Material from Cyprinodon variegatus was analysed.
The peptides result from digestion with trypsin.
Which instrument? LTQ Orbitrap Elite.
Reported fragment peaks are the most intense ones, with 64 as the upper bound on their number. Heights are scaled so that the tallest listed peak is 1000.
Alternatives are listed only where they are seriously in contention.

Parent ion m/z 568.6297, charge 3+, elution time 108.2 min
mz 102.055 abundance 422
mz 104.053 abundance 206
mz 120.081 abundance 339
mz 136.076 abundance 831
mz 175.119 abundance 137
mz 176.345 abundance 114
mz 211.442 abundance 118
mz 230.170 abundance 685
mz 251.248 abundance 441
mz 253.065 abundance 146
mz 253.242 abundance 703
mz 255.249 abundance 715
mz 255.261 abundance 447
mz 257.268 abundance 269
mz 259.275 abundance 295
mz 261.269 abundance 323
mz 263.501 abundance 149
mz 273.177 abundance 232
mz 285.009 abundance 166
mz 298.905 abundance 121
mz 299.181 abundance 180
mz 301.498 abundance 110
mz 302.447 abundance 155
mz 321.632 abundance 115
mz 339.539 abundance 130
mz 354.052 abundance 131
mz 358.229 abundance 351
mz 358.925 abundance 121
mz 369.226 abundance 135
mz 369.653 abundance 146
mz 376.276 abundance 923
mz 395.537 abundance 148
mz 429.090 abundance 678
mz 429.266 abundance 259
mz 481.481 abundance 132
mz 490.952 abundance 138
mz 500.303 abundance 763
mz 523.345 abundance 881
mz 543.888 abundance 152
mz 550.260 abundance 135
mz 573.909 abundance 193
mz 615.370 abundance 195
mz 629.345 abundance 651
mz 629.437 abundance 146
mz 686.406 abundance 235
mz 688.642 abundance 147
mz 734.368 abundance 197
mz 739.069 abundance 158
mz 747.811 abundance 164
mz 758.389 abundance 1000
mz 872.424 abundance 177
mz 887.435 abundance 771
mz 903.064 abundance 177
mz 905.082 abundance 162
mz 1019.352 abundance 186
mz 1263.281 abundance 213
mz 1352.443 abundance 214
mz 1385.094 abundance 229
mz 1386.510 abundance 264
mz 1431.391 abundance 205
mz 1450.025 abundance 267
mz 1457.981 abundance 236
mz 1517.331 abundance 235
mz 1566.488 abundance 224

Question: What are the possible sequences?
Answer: {"[+229.1629]-QAAEEEMYFK[+229.1629]": "99%"}

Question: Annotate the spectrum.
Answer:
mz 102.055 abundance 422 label Imm-E
mz 104.053 abundance 206 label Imm-M
mz 120.081 abundance 339 label Imm-F
mz 136.076 abundance 831 label Imm-Y
mz 175.119 abundance 137 label none
mz 176.345 abundance 114 label none
mz 211.442 abundance 118 label none
mz 230.170 abundance 685 label intact tag
mz 251.248 abundance 441 label none
mz 253.065 abundance 146 label none
mz 253.242 abundance 703 label none
mz 255.249 abundance 715 label none
mz 255.261 abundance 447 label none
mz 257.268 abundance 269 label none
mz 259.275 abundance 295 label none
mz 261.269 abundance 323 label none
mz 263.501 abundance 149 label none
mz 273.177 abundance 232 label none
mz 285.009 abundance 166 label none
mz 298.905 abundance 121 label none
mz 299.181 abundance 180 label none
mz 301.498 abundance 110 label none
mz 302.447 abundance 155 label none
mz 321.632 abundance 115 label none
mz 339.539 abundance 130 label none
mz 354.052 abundance 131 label none
mz 358.229 abundance 351 label b1
mz 358.925 abundance 121 label none
mz 369.226 abundance 135 label none
mz 369.653 abundance 146 label none
mz 376.276 abundance 923 label y1
mz 395.537 abundance 148 label none
mz 429.090 abundance 678 label none
mz 429.266 abundance 259 label b2
mz 481.481 abundance 132 label none
mz 490.952 abundance 138 label none
mz 500.303 abundance 763 label b3
mz 523.345 abundance 881 label y2
mz 543.888 abundance 152 label none
mz 550.260 abundance 135 label none
mz 573.909 abundance 193 label none
mz 615.370 abundance 195 label none
mz 629.345 abundance 651 label b4
mz 629.437 abundance 146 label none
mz 686.406 abundance 235 label y3
mz 688.642 abundance 147 label none
mz 734.368 abundance 197 label none
mz 739.069 abundance 158 label none
mz 747.811 abundance 164 label none
mz 758.389 abundance 1000 label b5
mz 872.424 abundance 177 label none
mz 887.435 abundance 771 label b6
mz 903.064 abundance 177 label none
mz 905.082 abundance 162 label none
mz 1019.352 abundance 186 label none
mz 1263.281 abundance 213 label none
mz 1352.443 abundance 214 label none
mz 1385.094 abundance 229 label none
mz 1386.510 abundance 264 label none
mz 1431.391 abundance 205 label none
mz 1450.025 abundance 267 label none
mz 1457.981 abundance 236 label none
mz 1517.331 abundance 235 label none
mz 1566.488 abundance 224 label none

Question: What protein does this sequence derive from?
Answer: ATPase inhibitor, mitochondrial (A0A3Q2EIA6), residues 53 to 62; number of other genes with the same peptide: 4.